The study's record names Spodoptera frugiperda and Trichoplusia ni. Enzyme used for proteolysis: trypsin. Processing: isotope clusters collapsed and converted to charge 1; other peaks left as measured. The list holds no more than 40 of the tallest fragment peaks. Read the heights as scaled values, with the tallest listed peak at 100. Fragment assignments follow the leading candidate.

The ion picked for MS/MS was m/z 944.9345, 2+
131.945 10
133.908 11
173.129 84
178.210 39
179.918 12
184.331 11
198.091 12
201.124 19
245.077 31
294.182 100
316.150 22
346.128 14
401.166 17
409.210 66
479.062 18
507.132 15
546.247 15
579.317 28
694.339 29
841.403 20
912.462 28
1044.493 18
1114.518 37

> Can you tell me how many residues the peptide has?
17 amino acid residues.

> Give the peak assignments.
294.182 (y2) | 409.210 (y3) | 579.317 (y5) | 694.339 (y6) | 841.403 (y7) | 912.462 (y8) | 1114.518 (y10) | 201.124 (b2) | 316.150 (b3) | 546.247 (b5) | 173.129 (a2) | 245.077 (internal-DE) | 346.128 (internal-DET) | 401.166 (internal-DGIN[Deamidated])

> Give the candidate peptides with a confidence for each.
SIDETTQAMAFDGIN[Deamidated]FK
ID confidence: 0.99

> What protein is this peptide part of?
Splicing factor U2AF subunit (LOC118264177, A0A2H1V9C0, Spodoptera frugiperda), residues 156 to 172 (not unique: other genes encoding it, 1).

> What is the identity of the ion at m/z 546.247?
For m/z 546.247, the assignment is b5: the first 5 residues (SIDET), charge 1+.

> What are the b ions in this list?
b2, b3 and b5.